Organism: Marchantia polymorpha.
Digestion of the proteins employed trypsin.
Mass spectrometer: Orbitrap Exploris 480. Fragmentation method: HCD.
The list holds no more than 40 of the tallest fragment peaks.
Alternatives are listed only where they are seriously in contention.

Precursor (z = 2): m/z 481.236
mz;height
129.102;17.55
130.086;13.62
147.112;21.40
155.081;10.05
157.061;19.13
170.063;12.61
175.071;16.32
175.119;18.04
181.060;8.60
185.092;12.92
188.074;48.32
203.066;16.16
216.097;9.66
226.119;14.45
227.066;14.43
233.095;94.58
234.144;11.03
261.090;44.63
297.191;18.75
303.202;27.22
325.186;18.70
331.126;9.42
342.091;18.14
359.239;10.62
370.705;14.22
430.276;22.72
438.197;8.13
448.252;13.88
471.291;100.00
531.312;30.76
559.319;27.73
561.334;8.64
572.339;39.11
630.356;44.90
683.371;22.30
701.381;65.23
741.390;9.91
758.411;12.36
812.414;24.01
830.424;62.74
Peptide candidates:
- MEETPAGVK (confidence 99%)
Modifications: none
Elemental formula: C40H68N10O15S
Theoretical neutral mass: 960.4586 Da
From protein: DRBM domain-containing protein (AXG93_3756s1210, A0A176VI63)
Protein positions: 256-264
Observed mass: 960.457 Da
Marked peaks: 147.112 -> y1 +K, 303.202 -> y3 +GV, 471.291 -> y5 +PA, 572.339 -> y6 +T, 701.381 -> y7 +E, 830.424 -> y8 +E, 261.090 -> b2 +ME, 129.102 -> y1-H2O, 130.086 -> y1-NH3, 683.371 -> y7-H2O, 812.414 -> y8-H2O, 233.095 -> a2, 226.119 -> internal PAG, 325.186 -> internal PAGV